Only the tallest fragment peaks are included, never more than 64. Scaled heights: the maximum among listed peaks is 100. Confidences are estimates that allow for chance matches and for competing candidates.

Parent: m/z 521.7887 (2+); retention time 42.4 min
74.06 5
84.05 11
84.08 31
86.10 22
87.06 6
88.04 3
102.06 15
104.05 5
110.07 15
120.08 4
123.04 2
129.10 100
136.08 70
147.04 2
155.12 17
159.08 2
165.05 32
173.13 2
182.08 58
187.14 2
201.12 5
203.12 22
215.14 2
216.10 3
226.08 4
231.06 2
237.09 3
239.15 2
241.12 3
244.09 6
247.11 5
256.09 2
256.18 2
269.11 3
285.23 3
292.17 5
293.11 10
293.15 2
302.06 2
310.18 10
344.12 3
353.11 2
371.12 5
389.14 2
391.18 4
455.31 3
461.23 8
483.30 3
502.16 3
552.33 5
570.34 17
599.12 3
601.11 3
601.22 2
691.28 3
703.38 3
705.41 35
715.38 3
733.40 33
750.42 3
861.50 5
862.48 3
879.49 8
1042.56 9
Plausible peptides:
  VRNISYKY, probability 99%
PTMs: none | Molecular formula: C48H75N13O13 | Precursor error: +2.0 ppm | Bond coverage: 5 of 7 | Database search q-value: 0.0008 | Species: Homo sapiens
Peak assignments: 84.08 imm K-NH3, 86.10 imm L/I, 87.06 imm N, 136.08 imm Y, 182.08 y1, 239.15 b2-NH3, 256.18 b2, 292.17 y2-H2O, 293.15 y2-NH3, 310.18 y2, 455.31 a4, 483.30 b4, 552.33 b5-H2O, 570.34 b5, 705.41 a6, 733.40 b6, 861.50 b7

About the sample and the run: The material is from Homo sapiens. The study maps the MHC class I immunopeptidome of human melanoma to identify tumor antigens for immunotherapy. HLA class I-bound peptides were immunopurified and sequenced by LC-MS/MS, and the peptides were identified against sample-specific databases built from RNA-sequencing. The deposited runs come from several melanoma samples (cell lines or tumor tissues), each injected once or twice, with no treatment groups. Experimental condition: extract: MHC class I immunoprecipitated peptides. Take into account that no protease digestion was applied to these peptides. The instrument used was orbitrap.